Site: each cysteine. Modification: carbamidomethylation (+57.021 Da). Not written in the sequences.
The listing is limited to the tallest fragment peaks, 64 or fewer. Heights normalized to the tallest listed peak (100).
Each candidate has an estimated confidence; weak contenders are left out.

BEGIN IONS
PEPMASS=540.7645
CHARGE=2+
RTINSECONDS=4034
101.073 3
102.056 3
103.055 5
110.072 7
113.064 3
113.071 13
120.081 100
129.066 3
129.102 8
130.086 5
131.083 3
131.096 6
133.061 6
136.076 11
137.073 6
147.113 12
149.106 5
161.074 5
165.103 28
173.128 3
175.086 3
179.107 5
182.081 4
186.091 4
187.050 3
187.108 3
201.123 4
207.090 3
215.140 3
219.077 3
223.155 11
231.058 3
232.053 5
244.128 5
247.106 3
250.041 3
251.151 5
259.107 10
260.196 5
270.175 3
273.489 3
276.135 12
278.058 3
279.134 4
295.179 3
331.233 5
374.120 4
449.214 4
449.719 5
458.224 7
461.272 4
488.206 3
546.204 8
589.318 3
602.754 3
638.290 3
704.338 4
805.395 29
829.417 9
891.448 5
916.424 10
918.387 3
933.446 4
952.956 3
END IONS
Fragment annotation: 120.081 [F immonium]; 805.395 [y7]; 147.113 [y1]; 276.135 [b2]; 916.424 [y8-NH3]; 259.107 [b2-NH3]; 129.102 [y1-H2O]; 458.224 [y8-H2O²⁺]; 130.086 [y1-NH3]; 260.196 [y2]; 331.233 [y3]; 933.446 [y8]; 704.338 [y6]; 374.120 [int(DEE)]; 589.318 [y5]; 102.056 [E immonium]
Likeliest peptide: FQTDEEAIK [very high, 99%]
Mods: none | Monoisotopic mass: 1079.5135 Da | Mass error: +0.9 ppm | Share of listed intensity explained: 48% | Backbone bonds with an ion: 7 of 8 | Protein match: Succinate-semialdehyde dehydrogenase (LOC112283934, A9TPC4) | Position in protein: 406-414

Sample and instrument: Sample source (organism): Physcomitrium patens. Conditions of this sample: material: protonema; treatment: low light; mixed genotypes: wild type background (plastid roGFP2 sensor line) and gr1 knockout. For digestion, trypsin was used. Fragmentation: HCD; instrument: Q Exactive.